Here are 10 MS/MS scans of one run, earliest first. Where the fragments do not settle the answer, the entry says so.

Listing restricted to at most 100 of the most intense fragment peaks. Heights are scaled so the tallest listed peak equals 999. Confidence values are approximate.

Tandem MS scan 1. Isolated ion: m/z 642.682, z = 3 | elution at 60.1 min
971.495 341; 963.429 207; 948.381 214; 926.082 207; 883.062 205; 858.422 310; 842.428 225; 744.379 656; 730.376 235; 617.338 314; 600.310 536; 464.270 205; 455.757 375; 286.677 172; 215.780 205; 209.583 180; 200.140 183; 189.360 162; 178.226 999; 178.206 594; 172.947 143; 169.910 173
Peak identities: y6 744.38; y7 858.42; y8 971.50; b5 600.31
Peptide: RDQSLK(gg)ILNPEEIEK (prob. 0.90)

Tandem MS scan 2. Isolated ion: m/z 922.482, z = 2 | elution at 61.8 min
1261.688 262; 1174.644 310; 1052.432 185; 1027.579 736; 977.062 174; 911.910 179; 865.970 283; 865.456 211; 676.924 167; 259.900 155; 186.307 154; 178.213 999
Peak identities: y10 1027.58; y11 1174.64; y12 1261.69; y15++ 865.46
Peptide: NPEK(gg)SFPVNSDVGVLK (prob. 0.90)

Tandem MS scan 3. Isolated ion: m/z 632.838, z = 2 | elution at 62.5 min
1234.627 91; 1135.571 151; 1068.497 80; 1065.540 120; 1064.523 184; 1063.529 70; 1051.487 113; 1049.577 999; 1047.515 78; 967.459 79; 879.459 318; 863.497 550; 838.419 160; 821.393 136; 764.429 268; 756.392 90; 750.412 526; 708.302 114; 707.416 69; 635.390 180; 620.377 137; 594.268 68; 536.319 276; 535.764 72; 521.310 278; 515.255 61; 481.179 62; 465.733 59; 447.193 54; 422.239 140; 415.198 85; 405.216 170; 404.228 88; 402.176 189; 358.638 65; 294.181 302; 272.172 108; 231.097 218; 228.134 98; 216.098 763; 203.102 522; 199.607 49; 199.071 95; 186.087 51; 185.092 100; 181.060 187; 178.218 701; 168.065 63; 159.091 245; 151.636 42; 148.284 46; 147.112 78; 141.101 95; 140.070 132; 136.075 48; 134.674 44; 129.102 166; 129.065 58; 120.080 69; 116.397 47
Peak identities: y1 147.11; y2 294.18; y3 536.32; y4 635.39; y5 750.41; y6 863.50; y7 1049.58; b2 216.10; b3 402.18; b4 515.26; y1-H2O 129.10; b2-NH3 199.07; internal WLD 415.20; imm(F) 120.08; imm(W) 159.09
Peptide: SQWLDVK(gg)FK (prob. 0.99)

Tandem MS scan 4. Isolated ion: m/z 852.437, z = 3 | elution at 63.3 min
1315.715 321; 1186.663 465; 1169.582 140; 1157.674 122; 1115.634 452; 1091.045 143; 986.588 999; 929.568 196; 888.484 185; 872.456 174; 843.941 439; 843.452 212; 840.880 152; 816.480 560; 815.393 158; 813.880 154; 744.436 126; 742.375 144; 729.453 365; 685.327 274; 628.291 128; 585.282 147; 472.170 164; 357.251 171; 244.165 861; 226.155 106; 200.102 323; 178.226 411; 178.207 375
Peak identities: y2 244.17; y3 357.25; y7 729.45; y8 816.48; y9 929.57; y10 986.59; y11 1115.63; y12 1186.66; y13 1315.72; y16++ 872.46; b9++ 585.28; b11++ 685.33; b14++ 813.88; y2-H2O 226.16; internal AQ 200.10
Peptide: (ac)-AAQKDQQK(gg)DAEAEGLSGTTLLPK (prob. 0.70) or (ac)-AAQK(gg)DQQKDAEAEGLSGTTLLPK (prob. 0.30)

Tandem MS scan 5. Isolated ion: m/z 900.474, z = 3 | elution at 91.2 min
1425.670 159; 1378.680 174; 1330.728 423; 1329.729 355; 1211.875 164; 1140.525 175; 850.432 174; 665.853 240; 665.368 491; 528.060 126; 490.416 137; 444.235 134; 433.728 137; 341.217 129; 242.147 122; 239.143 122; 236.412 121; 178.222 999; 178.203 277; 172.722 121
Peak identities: b2 242.15; b11 1329.73; b11 13C 1330.73
Peptide: LQLQYTLQELVSKNSAM(ox)K(gg)EAFK (prob. 0.30) or LQLQYTLQELVSK(gg)NSAM(ox)KEAFK (prob. 0.25)

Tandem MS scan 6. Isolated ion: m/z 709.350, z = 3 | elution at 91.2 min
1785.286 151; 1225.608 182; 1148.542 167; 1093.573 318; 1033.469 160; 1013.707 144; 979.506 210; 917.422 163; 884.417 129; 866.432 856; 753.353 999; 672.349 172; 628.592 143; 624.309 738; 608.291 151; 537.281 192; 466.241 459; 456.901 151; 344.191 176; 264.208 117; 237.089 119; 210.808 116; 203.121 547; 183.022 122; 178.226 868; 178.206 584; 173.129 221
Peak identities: y4 466.24; y5 537.28; y6 624.31; y7 753.35; y8 866.43; y9 979.51; y10 1093.57; b8 1033.47; b7-H2O 884.42; a2 203.12; internal TK(gg) 344.19
Peptide: MVTK(gg)NDVMNLLESAGFSR (prob. 0.90)

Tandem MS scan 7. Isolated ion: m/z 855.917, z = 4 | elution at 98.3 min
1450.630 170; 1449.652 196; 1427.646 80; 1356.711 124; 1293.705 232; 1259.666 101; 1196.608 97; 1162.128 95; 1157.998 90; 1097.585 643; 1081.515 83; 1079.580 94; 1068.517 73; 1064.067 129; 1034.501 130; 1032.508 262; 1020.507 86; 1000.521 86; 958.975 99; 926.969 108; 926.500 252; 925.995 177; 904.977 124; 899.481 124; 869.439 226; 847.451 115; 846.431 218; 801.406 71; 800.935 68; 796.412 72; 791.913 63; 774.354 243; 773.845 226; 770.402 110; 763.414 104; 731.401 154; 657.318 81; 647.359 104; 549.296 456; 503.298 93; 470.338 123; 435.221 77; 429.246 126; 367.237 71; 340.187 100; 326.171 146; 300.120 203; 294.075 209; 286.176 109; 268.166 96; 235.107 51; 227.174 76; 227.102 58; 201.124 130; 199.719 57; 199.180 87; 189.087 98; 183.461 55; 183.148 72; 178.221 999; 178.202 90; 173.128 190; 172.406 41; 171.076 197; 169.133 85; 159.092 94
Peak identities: y4 503.30; y6 731.40; y7 846.43; y8 1032.51; b2 227.17; b10 1259.67; b17++ 1081.52; a2 199.18; imm(W) 159.09
Peptide: LLNTWTNRYPDAK(gg)MDPMNIWDDIITNR (prob. 0.90)

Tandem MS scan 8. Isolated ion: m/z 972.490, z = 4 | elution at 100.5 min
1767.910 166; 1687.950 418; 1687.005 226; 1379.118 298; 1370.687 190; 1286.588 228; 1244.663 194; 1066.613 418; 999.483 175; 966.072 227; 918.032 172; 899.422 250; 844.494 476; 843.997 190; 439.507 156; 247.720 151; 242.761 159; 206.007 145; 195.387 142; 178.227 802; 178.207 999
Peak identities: y10 1066.61; y15 1687.01; y15++ 844.00; y22++ 1244.66; b8 899.42; b11 1286.59
Peptide: HTFGEDLVVC(cam)QIGMSSYEFPPALK(gg)PPEDLVVLGK (prob. 0.60)

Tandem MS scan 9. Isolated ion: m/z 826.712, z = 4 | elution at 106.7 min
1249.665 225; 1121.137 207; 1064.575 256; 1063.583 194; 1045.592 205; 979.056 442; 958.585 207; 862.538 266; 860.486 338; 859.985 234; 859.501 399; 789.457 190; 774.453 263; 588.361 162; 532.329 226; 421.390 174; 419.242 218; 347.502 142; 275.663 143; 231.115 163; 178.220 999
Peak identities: y6 588.36; y10 1063.58; b15++ 859.50; b18++ 979.06; b21++ 1121.14; b23-H2O++ 1249.67
Peptide: K(gg)LLGLGQKHLVMGDIPAAVNAFQEAASLLGK (prob. 0.40) or KLLGLGQK(gg)HLVMGDIPAAVNAFQEAASLLGK (prob. 0.20)

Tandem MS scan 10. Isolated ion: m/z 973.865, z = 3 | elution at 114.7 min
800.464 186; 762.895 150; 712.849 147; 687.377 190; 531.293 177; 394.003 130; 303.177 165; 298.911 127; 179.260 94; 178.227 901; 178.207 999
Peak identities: y2 303.18; y4 531.29; y6 687.38; y7 800.46; b13++ 712.85
Peptide: AVDSPNIK(gg)AVDEAVILLQEIGVLDQR (prob. 0.60)

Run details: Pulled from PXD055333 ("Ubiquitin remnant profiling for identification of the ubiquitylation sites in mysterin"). This one is from Homo sapiens. Sample details: strain: HEK293T; material: cells; genotype: mysterin RING finger mutant (H4014N) overexpression; extract: K-ε-GG ubiquitin remnant peptide enrichment. The protease here was trypsin. Run on Orbitrap Fusion Lumos, fragmented with HCD.